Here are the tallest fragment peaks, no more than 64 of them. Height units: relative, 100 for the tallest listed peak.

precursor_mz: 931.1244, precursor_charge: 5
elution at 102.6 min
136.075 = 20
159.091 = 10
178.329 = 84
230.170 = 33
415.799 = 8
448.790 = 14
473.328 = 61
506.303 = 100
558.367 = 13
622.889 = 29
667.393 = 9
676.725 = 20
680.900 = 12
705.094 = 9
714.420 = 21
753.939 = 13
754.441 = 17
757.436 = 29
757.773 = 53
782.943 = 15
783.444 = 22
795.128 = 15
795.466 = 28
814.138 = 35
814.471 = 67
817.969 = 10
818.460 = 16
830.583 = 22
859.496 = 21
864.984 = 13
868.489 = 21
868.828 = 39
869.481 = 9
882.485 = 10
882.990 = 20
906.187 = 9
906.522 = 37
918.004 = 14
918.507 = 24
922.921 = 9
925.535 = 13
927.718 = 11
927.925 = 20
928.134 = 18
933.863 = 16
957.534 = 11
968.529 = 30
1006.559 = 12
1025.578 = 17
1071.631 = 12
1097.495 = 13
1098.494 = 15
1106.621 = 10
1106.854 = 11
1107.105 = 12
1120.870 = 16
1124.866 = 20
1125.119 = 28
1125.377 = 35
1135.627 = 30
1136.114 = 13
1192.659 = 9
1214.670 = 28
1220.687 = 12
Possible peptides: {"(tmt)-TAHK(tmt)N(deam)GSTLK(tmt)ETAIELGYLTAEQFDEWVK(tmt)PK(tmt)": "very strong, 98%"}
Calculated mass: 4650.5923 Da
Explained intensity: 60%
Cleavages seen: 17 of 30
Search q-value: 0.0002
Measured neutral mass: 4650.586 Da
Order not shown by the fragments: T1-K4, G6-A13, F24-D25, W27-V28, P30-K31
Identified fragments: 473.328 y2, 830.583 y3, 415.799 y3²⁺, 558.367 y5²⁺, 622.889 y6²⁺, 753.939 y8²⁺, 817.969 y9²⁺, 882.485 y10²⁺, 918.004 y11²⁺, 968.529 y12²⁺, 448.790 b4²⁺, 506.303 b5²⁺, 676.725 b13³⁺, 714.420 b14³⁺, 757.436 b15³⁺, 795.128 b16³⁺, 1220.687 b17²⁺, 814.138 b17³⁺, 868.489 b18³⁺, 906.187 b19³⁺, 1006.559 b22³⁺, 927.718 parent-NH3⁵⁺, 136.075 imm Y, 159.091 imm W, 230.170 whole tag, 754.441 y8²⁺ isotope, 757.773 b15³⁺ isotope, 795.466 b16³⁺ isotope, 814.471 b17³⁺ isotope, 868.828 b18³⁺ isotope, 882.990 y10²⁺ isotope, 918.507 y11²⁺ isotope, 927.925 parent-NH3⁵⁺ isotope, 928.134 parent-NH3⁵⁺ 2nd isotope

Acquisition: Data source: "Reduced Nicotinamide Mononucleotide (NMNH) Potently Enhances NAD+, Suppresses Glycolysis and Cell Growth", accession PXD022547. Sampled organism(s): Homo sapiens. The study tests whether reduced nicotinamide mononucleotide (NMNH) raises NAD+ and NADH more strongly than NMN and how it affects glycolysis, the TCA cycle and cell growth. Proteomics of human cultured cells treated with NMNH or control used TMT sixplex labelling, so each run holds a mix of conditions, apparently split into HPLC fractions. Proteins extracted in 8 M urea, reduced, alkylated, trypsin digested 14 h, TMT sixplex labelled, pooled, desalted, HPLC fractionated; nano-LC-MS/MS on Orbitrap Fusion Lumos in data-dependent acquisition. Conditions of this sample: material: cultured cells. Enzymatic digestion was performed using trypsin. MS2 spectra: HCD, acquired on Orbitrap Fusion Lumos.